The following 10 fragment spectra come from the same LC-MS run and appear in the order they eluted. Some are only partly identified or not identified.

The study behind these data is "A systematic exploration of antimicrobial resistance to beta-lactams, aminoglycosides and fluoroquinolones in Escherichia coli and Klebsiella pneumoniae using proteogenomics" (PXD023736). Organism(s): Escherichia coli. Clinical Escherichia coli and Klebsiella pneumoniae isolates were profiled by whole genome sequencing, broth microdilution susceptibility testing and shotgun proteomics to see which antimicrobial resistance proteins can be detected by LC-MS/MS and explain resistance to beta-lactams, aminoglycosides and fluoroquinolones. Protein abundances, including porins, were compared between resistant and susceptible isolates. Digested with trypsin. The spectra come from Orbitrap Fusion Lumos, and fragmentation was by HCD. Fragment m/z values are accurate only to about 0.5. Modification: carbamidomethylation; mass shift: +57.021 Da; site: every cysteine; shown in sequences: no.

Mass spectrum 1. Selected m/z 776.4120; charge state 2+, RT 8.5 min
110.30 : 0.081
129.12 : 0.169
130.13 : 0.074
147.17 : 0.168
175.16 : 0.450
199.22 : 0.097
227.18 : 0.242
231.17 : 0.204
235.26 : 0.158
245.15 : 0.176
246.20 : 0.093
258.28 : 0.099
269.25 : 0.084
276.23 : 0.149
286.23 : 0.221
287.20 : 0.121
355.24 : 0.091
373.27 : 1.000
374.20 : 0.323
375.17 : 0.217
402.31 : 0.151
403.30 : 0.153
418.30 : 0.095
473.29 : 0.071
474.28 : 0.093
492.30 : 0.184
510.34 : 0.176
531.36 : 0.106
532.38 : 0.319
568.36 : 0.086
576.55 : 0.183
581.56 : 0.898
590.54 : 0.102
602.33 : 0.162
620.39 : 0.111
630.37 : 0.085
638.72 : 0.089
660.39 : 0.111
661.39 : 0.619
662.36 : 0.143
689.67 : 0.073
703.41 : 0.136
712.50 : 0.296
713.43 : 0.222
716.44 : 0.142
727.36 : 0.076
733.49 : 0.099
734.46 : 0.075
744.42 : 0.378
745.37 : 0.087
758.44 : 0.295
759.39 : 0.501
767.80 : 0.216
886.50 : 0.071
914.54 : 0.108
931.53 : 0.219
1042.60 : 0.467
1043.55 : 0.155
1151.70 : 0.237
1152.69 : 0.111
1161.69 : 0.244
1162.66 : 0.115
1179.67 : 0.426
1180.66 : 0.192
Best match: RETLEDAVKHPEK (confident)
Chemical formula: C66H110N20O23
Calculated mass: 1550.8053 Da
Backbone bonds with an ion: 7 of 12
Taxon: Escherichia coli
Peak identities: a1 or y1-H2O = 129.12, y1 = 147.17, a2 or y2-H2O = 258.28, b2-NH3 = 269.25, y2 = 276.23, b2 = 286.23, y3-H2O = 355.24, y3 = 373.27, y3 isotope = 374.20, y4-H2O = 492.30, y4 = 510.34, b10++ = 590.54, y5-H2O = 620.39, y12-H2O++ = 689.67, b12++ = 703.41, a6 = 716.44, b6-NH3 = 727.36, b6 = 744.42, b6 isotope = 745.37, a8 = 886.50, b8 = 914.54, b9 = 1042.60, b9 isotope = 1043.55, a10 = 1151.70, b10-H2O = 1161.69, b10 = 1179.67, b10 isotope = 1180.66

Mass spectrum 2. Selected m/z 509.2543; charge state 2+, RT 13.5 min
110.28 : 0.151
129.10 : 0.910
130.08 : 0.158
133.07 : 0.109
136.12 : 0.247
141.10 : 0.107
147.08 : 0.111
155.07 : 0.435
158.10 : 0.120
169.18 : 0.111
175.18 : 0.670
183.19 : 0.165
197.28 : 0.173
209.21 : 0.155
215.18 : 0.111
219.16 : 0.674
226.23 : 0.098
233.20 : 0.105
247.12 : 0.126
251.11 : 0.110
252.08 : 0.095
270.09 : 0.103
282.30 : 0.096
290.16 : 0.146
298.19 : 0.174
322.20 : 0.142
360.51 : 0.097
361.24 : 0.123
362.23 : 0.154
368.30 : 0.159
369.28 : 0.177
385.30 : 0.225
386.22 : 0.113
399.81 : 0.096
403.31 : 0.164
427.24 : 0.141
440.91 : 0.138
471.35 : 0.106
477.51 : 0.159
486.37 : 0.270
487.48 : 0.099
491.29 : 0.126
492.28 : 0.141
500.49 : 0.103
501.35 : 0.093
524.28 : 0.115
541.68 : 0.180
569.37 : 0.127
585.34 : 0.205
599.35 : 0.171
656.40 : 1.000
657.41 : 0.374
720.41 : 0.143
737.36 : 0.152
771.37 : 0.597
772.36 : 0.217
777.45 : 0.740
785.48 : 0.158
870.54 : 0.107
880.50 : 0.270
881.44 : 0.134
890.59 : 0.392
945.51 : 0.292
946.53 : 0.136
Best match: M[+15.9949]VDGPVIDR (confident)
Chemical formula: C42H72N12O15S
Calculated mass: 1016.4961 Da
Backbone bonds with an ion: 7 of 8
Taxon: Escherichia coli
Peak identities: y1-NH3 = 158.10, y1 = 175.18, a2 = 219.16, b2 = 247.12, y2 = 290.16, b3 = 362.23, y3 = 403.31, precursor-H2O++ = 500.49, y5 = 599.35, y6 = 656.40, y6 isotope = 657.41, y7 = 771.37, y7 isotope = 772.36, y8 = 870.54

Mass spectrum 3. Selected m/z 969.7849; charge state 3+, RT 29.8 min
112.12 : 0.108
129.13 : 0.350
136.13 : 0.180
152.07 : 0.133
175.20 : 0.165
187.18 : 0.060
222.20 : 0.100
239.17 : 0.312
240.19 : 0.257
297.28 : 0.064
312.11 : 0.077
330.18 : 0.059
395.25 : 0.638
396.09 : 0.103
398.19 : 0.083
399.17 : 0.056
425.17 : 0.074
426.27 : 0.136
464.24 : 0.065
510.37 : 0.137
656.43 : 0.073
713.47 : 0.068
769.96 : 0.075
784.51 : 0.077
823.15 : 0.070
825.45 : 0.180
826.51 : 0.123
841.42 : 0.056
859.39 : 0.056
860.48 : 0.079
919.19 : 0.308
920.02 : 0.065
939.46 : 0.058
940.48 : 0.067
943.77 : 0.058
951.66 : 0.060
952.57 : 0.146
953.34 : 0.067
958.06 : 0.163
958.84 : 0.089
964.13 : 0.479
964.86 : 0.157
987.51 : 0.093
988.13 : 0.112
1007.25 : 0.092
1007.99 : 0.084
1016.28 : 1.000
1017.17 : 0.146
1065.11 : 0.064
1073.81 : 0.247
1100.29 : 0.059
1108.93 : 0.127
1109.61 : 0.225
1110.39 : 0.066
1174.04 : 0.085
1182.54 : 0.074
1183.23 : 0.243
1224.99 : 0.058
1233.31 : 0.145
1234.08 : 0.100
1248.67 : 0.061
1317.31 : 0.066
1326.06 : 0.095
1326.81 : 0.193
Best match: QKGETFADGHGQLLNTNRDWEDGYR (confident)
Chemical formula: C124H183N39O43
Calculated mass: 2906.3332 Da
Backbone bonds with an ion: 16 of 24
Taxon: Escherichia coli
Peak identities: b2++ = 129.13, imm Y = 136.13, y1 = 175.20, b4++ = 222.20, b2-H2O = 239.17, b3-NH3 = 297.28, y3 = 395.25, y3 isotope = 396.09, b4-H2O = 425.17, b4-NH3 = 426.27, y4 = 510.37, y10++ = 656.43, y11++ = 713.47, y12++ = 769.96, y6 = 825.45, b8-H2O = 859.39, b8-NH3 = 860.48, y15++ = 919.19, y7 = 940.48, precursor-H2O+++ = 964.13, y16++ = 987.51, y17-H2O++ = 1007.25, y17++ = 1016.28, y18++ = 1073.81, y19++ = 1108.93, y20++ = 1182.54, y21++ = 1233.31, y23-H2O++ = 1317.31, y23++ = 1326.06

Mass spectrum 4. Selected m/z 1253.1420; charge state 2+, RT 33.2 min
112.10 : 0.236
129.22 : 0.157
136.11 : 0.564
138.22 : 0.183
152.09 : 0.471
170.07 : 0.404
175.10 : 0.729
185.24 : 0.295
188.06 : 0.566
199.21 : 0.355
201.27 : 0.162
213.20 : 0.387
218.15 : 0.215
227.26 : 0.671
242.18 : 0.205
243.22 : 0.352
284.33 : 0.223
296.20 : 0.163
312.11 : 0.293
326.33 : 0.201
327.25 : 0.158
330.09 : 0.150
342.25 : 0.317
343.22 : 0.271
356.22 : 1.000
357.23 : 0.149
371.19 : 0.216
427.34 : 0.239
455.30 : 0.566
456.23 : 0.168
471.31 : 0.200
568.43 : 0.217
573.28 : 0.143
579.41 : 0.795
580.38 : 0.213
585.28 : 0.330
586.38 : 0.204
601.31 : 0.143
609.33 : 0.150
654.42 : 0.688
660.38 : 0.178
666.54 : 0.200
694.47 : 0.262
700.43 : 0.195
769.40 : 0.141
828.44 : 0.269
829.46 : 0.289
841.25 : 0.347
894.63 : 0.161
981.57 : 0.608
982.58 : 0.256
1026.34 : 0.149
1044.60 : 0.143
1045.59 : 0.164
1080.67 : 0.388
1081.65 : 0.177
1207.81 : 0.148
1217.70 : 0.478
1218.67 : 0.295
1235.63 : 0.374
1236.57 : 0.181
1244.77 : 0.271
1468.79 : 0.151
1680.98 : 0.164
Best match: ILEVLQEPDNHHVSAEDLYKR (confident)
Chemical formula: C110H173N31O36
Calculated mass: 2504.2660 Da
Backbone bonds with an ion: 12 of 20
Taxon: Escherichia coli
Peak identities: imm Y = 136.11, y1 = 175.10, a2 = 199.21, b2 = 227.26, b3 = 356.22, b3 isotope = 357.23, a4 = 427.34, b4 = 455.30, b4 isotope = 456.23, b5 = 568.43, y4 = 579.41, y4 isotope = 580.38, y10++ = 609.33, y5 = 694.47, y14++ = 841.25, y7 or a8 = 894.63, y8 = 981.57, y8 isotope = 982.58, y17++ = 1026.34, y9 = 1080.67, y9 isotope = 1081.65, y10 = 1217.70, y10 isotope = 1218.67, y12 = 1468.79, y14 = 1680.98

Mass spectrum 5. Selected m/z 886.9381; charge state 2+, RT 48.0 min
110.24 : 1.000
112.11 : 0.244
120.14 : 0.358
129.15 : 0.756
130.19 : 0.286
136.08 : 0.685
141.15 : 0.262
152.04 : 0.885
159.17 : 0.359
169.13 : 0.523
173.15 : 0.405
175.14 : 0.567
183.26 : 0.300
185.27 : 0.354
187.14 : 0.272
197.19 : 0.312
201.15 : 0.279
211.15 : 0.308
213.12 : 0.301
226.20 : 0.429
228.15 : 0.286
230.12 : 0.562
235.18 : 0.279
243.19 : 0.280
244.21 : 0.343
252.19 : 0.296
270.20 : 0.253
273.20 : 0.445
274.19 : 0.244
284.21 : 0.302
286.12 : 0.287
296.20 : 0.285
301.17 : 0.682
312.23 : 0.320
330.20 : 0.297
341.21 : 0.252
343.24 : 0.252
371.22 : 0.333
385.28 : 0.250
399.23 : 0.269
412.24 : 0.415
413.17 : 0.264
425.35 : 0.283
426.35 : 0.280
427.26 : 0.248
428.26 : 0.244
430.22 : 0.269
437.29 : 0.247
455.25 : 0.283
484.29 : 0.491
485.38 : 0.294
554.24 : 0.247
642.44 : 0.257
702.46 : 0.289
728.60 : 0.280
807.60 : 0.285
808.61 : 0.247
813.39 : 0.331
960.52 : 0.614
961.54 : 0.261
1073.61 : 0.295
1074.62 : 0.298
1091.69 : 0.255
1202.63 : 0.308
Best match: TAGVGSVQLFGSEYAMR (leaning)
Peak identities: imm F = 120.14, imm Y = 136.08, b2 = 173.15, y1 = 175.14, b3 = 230.12, a4 = 301.17, b6-H2O = 455.25, b7-H2O = 554.24, y7 = 813.39, y8 or b10 = 960.52, y9 = 1073.61

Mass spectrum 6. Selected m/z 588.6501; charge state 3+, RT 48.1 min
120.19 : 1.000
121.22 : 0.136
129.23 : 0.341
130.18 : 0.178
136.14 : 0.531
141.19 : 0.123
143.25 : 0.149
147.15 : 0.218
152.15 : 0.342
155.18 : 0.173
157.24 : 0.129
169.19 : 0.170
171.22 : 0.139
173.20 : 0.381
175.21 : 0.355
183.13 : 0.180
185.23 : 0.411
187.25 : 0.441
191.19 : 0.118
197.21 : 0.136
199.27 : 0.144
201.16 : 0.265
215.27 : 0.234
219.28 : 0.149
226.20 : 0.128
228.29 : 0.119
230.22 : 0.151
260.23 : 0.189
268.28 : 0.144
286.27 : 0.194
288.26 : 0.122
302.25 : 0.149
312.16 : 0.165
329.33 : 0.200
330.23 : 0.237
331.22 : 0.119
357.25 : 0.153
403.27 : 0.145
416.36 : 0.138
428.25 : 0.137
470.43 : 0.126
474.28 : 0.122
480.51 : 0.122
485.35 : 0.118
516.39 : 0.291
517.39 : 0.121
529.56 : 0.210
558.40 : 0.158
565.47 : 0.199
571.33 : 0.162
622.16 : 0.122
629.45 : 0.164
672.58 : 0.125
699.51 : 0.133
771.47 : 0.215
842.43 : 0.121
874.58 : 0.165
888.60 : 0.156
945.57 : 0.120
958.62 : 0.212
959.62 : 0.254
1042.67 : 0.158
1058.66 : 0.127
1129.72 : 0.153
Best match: IVGMYSAPAGSTILIDR (leaning) / IVGMYAAPSGSTLLIDR (doubtful)
Peak identities (top candidate): imm Y = 136.14, y1 = 175.21, a2 = 185.23, y3 = 403.27, b10++ = 474.28, y4 = 516.39, y4 isotope = 517.39, y5 = 629.45, b14-H2O++ = 672.58, y8 = 874.58, y9 = 945.57, y10 = 1042.67

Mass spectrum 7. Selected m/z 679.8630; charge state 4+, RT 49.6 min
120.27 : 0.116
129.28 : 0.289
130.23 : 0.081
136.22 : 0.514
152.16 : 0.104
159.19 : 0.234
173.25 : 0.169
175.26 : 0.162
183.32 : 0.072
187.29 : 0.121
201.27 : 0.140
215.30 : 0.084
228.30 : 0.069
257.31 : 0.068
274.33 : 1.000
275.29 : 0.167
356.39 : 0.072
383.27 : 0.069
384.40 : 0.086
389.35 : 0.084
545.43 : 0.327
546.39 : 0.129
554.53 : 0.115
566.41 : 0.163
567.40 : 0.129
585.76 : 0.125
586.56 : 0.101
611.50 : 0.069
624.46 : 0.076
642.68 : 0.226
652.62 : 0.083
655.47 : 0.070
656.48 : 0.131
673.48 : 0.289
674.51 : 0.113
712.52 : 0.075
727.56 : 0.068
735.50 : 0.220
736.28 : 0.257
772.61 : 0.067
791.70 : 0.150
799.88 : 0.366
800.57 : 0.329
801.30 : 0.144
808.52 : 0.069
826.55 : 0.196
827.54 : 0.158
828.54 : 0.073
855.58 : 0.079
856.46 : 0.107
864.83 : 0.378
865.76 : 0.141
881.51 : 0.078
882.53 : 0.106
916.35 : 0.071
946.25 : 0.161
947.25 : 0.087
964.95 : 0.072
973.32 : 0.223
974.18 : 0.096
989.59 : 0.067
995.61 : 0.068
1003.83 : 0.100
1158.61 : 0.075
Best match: KVGVGLGTNYEEWLRQNVQGVDVR (confident)
Chemical formula: C119H190N36O37
Calculated mass: 2715.4093 Da
Backbone bonds with an ion: 17 of 23
Taxon: Escherichia coli
Peak identities: imm Y = 136.22, imm W = 159.19, y1 = 175.26, b2 = 228.30, y2 = 274.33, a4 = 356.39, b4 = 384.40, y3 = 389.35, y5 = 545.43, y5 isotope = 546.39, b6 = 554.53, b7 = 611.50, b12++ = 624.46, y11++ = 642.68, y6-H2O = 655.47, y6-NH3 = 656.48, y6 = 673.48, y6 isotope = 674.51, b8 = 712.52, y12++ = 735.50, y7 = 772.61, y13++ = 799.88, b9-H2O = 808.52, b9 = 826.55, y14-H2O++ = 855.58, y14++ = 864.83, b16++ = 916.35, y15++ = 946.25, b17++ = 973.32, b10 = 989.59

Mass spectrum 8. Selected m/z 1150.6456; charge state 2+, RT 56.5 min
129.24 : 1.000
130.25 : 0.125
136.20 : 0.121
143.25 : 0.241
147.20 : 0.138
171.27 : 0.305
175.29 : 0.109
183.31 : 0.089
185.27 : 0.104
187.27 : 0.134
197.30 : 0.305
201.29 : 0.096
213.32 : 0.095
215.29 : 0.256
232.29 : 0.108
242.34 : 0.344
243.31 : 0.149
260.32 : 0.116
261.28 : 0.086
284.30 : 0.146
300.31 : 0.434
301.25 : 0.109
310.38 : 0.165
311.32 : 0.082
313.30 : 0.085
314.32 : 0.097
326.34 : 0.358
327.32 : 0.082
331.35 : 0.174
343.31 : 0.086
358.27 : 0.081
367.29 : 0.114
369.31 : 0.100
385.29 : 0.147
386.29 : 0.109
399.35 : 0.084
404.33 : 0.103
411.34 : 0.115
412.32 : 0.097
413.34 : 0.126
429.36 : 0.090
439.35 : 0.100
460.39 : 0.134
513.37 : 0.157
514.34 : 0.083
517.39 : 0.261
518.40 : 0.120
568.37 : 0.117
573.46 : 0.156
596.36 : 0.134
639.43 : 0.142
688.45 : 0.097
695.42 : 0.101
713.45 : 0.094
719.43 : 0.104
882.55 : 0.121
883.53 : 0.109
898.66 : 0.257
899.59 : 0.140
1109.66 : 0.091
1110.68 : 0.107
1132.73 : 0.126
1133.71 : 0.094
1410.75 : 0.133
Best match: ITLKPGETQTVSFPIDIEALK (fairly confident)
Chemical formula: C105H174N24O33
Calculated mass: 2299.2675 Da
Backbone bonds with an ion: 9 of 20
Taxon: Escherichia coli
Peak identities: y1-H2O = 129.24, y1 = 147.20, a2 = 187.27, b2-H2O = 197.30, b2 = 215.29, y2-H2O = 242.34, y2 = 260.32, a3 = 300.31, b3-H2O = 310.38, y3-H2O = 313.30, y3-NH3 = 314.32, y3 = 331.35, b4-NH3 = 439.35, y4 = 460.39, y5 = 573.46, y6 = 688.45, y8 = 898.66, y8 isotope = 899.59, y10 = 1132.73, y10 isotope = 1133.71

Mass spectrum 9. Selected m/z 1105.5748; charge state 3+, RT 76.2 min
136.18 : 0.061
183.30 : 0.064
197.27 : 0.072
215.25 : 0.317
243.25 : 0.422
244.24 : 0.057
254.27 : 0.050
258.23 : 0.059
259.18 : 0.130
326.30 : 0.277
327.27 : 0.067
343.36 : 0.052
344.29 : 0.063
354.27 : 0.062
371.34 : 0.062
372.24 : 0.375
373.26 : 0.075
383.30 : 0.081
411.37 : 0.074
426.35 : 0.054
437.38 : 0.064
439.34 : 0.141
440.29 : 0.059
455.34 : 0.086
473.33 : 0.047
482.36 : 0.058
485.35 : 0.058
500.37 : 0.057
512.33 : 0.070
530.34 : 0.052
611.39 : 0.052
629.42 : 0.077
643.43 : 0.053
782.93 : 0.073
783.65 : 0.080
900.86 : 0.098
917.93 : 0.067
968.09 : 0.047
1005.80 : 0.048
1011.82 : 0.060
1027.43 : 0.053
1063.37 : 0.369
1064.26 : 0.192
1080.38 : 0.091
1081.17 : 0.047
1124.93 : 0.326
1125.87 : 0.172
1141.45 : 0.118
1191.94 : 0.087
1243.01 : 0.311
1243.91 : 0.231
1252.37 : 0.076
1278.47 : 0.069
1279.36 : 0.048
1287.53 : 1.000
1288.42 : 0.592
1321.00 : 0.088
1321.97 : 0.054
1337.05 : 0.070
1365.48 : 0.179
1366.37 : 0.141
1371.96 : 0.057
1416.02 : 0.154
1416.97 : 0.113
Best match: IEELTGVPIDIISTGPDRTETMILRDPFDA (fairly confident)
Chemical formula: C145H236N36O50S
Calculated mass: 3313.6752 Da
Backbone bonds with an ion: 9 of 29
Taxon: Escherichia coli
Peak identities: a2 = 215.25, b2 = 243.25, a3 = 344.29, b3-H2O = 354.27, b3 = 372.24, b3 isotope = 373.26, b4 = 485.35, b6 = 643.43, y17++ = 968.09, y18++ = 1011.82, y20++ = 1124.93, y23++ = 1287.53, y25++ = 1365.48, y26++ = 1416.02

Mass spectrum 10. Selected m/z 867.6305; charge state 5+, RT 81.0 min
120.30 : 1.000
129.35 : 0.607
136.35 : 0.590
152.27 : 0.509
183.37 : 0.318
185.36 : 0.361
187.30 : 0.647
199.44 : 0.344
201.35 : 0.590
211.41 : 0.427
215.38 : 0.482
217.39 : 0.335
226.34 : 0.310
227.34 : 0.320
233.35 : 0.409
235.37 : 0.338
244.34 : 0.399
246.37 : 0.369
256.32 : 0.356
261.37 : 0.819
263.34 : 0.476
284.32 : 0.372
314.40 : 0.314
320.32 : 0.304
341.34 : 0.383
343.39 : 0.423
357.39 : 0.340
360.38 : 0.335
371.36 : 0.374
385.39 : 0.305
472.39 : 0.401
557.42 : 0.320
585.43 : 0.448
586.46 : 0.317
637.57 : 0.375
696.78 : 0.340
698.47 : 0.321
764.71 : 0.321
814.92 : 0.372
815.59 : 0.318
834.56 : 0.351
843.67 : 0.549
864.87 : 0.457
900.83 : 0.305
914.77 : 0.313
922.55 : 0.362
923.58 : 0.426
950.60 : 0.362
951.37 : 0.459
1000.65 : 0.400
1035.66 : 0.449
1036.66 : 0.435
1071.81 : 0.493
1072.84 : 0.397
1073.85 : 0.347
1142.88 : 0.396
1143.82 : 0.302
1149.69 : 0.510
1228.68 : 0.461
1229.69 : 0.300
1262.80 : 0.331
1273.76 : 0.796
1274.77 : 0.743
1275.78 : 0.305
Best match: FDGTPWSTDKDGIIMCLLAAEITAVTGKNPQEHYNELAK (tentative)
Peak identities: y19++ = 1071.81, y21++ = 1142.88, y10 = 1228.68, y10 isotope = 1229.69